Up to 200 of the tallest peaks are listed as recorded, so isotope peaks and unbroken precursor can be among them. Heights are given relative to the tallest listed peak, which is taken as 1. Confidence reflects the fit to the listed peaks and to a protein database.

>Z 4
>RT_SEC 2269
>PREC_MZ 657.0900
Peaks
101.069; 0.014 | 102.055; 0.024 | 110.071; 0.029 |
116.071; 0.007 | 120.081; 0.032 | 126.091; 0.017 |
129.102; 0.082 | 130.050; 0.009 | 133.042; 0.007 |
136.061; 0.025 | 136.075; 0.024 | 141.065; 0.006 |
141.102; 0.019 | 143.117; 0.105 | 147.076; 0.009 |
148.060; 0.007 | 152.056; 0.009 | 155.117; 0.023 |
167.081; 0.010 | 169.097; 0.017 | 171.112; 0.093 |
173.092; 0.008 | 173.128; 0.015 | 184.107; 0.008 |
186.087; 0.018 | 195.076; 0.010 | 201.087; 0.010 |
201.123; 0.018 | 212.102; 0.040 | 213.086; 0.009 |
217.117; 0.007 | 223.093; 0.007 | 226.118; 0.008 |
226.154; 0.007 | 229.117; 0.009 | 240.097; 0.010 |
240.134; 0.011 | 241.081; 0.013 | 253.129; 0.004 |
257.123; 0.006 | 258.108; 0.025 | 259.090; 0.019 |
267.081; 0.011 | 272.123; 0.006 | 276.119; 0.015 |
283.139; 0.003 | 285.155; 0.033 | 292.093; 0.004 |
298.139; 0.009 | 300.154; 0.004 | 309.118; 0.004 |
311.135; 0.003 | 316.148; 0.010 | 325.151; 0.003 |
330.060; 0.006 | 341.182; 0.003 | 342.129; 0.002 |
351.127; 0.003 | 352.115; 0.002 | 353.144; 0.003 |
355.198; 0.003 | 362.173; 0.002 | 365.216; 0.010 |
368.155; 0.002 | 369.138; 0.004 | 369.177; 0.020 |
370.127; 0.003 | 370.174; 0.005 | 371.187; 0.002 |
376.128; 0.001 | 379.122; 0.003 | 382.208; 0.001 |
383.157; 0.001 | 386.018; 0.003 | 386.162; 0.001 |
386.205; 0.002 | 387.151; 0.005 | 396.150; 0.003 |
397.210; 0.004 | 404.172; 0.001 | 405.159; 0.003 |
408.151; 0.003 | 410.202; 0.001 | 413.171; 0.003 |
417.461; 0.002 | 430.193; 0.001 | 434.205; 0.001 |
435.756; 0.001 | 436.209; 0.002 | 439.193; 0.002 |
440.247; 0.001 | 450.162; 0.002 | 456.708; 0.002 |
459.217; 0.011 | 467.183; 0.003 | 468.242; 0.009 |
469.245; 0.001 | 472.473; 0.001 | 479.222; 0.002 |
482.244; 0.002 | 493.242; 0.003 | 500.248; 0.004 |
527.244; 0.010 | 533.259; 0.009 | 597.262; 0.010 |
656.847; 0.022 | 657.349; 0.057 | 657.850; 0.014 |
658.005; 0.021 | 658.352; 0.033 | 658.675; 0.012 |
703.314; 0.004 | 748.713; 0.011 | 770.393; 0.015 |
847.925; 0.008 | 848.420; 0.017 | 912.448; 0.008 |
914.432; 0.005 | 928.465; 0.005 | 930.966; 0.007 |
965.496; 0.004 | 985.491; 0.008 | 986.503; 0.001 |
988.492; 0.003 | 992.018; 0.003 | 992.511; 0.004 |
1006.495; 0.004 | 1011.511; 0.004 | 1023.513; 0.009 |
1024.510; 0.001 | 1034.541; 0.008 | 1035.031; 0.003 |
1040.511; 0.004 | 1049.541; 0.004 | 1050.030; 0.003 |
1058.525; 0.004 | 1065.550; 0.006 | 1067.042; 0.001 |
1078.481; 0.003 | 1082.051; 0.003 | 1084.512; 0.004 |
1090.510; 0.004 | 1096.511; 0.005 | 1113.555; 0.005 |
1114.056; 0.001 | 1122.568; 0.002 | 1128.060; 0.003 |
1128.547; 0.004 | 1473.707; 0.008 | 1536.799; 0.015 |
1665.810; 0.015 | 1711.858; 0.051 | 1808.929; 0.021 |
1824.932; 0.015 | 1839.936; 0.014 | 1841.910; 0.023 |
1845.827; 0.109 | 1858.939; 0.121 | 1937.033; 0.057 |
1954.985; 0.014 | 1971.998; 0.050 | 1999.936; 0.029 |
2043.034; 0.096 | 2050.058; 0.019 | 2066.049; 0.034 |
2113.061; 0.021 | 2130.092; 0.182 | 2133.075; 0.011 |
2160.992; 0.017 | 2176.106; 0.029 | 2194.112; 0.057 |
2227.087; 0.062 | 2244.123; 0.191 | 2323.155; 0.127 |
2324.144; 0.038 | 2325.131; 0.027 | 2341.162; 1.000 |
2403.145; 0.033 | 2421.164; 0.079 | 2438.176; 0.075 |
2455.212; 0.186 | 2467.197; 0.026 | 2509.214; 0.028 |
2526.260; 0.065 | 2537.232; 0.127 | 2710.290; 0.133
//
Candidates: {"VANPNSAIFGGARPREEVVQKEQE": "fairly confident, 90%"}
Molecular formula: C112H181N35O38; Theoretical neutral mass: 2624.3307 Da; Intensity explained: 62%; Bonds covered: 14 of 23; Neutral mass: 2624.331 Da; Order not fixed by the main ion series: G10-E16, E17-Q20
Peak labels:
| m/z | ion |
|---|---|
| 101.069 | imm(Q) |
| 102.055 | imm(E) |
| 120.081 | imm(F) |
| 130.050 | y1-18 |
| 143.117 | a2 |
| 148.060 | y1 |
| 171.112 | b2 |
| 184.107 | internal NP-28 |
| 186.087 | internal AN |
| 201.123 | internal EV-28 |
| 212.102 | internal NP |
| 229.117 | internal EV |
| 258.108 | y2-18 |
| 259.090 | y2-17 |
| 276.119 | y2 |
| 283.139 | internal ANP |
| 285.155 | b3 |
| 382.208 | b4 |
| 387.151 | y3-18 |
| 405.159 | y3 |
| 479.222 | b5-17 |
| 533.259 | y4 |
| 748.713 | y20^3 |
| 847.925 | y15-17^2 |
| 988.492 | y8 |
| 1065.550 | y19^2 |
| 1113.555 | y20-18^2 |
| 1114.056 | y20-18^2 isotope |
| 1122.568 | y20^2 |
| 1711.858 | y15 |
| 1841.910 | y16-17 |
| 1858.939 | y16 |
| 1954.985 | y17-17 |
| 1971.998 | y17 |
| 2043.034 | y18 |
| 2113.061 | y19-17 |
| 2130.092 | y19 |
| 2227.087 | y20-17 |
| 2244.123 | y20 |
| 2323.155 | y21-18 |
| 2324.144 | y21-18 isotope |
| 2325.131 | y21-18 2nd isotope |
| 2341.162 | y21 |
| 2438.176 | y22-17 |
| 2455.212 | y22 |
| 2509.214 | y23-17 |
| 2526.260 | y23 |

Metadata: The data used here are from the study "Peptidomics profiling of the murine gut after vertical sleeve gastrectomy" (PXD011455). Biological source: Mus musculus. Experimental condition: extract: 80% acetonitrile supernatant, HLB solid phase extraction, reduced and alkylated peptides. Undigested sample; no protease applied. Source instrument: Q Exactive.